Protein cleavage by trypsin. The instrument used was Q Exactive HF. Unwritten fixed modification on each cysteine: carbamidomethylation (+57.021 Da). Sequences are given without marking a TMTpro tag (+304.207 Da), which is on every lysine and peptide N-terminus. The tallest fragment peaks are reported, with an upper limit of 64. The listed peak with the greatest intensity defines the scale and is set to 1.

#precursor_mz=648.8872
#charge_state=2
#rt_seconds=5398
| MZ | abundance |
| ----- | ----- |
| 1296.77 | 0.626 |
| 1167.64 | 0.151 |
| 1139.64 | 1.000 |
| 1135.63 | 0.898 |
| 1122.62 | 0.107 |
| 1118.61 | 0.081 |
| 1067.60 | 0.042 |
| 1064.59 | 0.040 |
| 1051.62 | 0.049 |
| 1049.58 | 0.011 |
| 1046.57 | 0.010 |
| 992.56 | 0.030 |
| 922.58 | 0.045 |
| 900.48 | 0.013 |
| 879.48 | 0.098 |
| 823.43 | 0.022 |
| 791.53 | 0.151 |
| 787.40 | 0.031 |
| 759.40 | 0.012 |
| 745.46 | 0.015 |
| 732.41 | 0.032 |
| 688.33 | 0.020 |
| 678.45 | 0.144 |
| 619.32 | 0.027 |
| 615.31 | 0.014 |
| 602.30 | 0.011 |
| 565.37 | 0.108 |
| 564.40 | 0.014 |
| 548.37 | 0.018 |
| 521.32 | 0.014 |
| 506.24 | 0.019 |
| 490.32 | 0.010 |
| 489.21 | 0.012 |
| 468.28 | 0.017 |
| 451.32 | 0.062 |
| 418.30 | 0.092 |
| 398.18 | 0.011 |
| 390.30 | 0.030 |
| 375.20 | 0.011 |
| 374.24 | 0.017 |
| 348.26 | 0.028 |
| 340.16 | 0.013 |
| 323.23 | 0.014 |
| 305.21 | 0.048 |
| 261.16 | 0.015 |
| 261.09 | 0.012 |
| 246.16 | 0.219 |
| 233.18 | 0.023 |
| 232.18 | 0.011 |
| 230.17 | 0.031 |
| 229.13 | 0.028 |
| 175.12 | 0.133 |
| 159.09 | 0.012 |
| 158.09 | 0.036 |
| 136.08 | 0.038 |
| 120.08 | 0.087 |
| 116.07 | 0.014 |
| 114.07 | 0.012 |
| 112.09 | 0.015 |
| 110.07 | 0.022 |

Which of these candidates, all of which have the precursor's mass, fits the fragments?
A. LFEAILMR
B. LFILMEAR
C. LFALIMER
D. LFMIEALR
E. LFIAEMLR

Answer: B

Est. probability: 99%
Explained peaks:
112.09,imm(R-NH3)
120.08,imm(F)
158.09,y1-NH3+
175.12,y1+
229.13,y2-NH3+
246.16,y2+
305.21,whole tag
374.24,internal-FIL
375.20,y3+
390.30,a1+
418.30,b1+
489.21,y4-NH3+
506.24,y4+
565.37,b2+
602.30,y5-NH3+
619.32,y5+
678.45,b3+
732.41,y6+
791.53,b4+
879.48,y7+
922.58,b5+
1051.62,b6+
1296.77,precursor+